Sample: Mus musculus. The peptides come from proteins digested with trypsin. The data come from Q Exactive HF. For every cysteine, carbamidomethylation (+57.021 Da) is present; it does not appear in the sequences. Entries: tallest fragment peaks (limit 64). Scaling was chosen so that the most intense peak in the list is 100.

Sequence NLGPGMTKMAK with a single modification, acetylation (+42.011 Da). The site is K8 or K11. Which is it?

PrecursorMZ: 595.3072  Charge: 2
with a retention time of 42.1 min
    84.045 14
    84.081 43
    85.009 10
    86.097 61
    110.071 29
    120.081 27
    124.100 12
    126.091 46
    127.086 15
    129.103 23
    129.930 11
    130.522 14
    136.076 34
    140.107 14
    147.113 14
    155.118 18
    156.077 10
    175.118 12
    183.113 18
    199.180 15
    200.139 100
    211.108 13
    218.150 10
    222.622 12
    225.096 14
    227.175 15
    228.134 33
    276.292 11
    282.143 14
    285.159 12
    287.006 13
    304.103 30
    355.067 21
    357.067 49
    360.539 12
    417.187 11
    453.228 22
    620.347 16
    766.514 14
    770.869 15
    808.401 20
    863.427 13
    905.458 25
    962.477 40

Judged by y1 at 147.113 and y2 at 218.150, the fit is to K8 and not to K11. The residue carrying it is K8: NLGPGMTK(+42.01)MAK.

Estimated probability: 0.99
Peak labels:
- y1, 147.113
- y2, 218.150
- y5, 620.347
- y7, 808.401
- y8, 905.458
- y8++, 453.228
- y9, 962.477
- b2, 228.134
- b3, 285.159
- y1-H2O, 129.103
- b2-NH3, 211.108
- a2, 200.139
- immonium K-NH3, 84.081
- immonium L/I, 86.097
- immonium K(ac)-NH3, 126.091